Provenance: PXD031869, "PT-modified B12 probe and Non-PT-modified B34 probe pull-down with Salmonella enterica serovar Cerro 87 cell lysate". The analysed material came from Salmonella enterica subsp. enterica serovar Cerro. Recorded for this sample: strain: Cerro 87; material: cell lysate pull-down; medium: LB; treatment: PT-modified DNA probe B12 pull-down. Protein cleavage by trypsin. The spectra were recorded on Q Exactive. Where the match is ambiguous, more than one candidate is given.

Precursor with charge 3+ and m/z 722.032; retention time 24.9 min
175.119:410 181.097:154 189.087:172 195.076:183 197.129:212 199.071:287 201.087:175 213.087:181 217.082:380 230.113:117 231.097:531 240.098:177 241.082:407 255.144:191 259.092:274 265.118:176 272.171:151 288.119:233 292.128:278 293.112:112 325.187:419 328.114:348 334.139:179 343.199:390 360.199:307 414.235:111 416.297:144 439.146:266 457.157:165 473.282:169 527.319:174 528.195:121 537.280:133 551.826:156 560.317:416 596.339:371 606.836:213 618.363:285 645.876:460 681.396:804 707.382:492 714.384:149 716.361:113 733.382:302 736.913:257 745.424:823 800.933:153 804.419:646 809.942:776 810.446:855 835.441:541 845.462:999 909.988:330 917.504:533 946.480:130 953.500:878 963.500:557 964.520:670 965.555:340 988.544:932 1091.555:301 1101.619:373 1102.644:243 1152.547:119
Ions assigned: 175.119 y1; 189.087 internal-ES-CO; 199.071 internal-ES-H2O; 201.087 internal-EA; 217.082 internal-ES; 231.097 a2; 241.082 b2-H2O; 255.144 y2-NH3; 259.092 b2; 272.171 y2; 288.119 internal-SEA; 328.114 b3-H2O; 457.157 b4-H2O; 528.195 b5-H2O; 596.339 y10(2+); 645.876 y11(2+); 681.396 y12(2+); 716.361 p-NH3(3+); 736.913 y13-NH3(2+); 745.424 y13(2+); 800.933 y14-H2O(2+); 809.942 y14(2+); 810.446 y14(2+)+i; 845.462 y15(2+); 909.988 y16(2+); 953.500 y17(2+)
Potential peptides: {"EESEAEQAVARPHMTIIPR": "firm, 99%"}
Modifications: none
Monoisotopic mass: 2163.0743 Da
Share of listed intensity explained: 49%
Cleavages seen: 10 of 18
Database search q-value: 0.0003
Residues the ladder does not order: A10-I17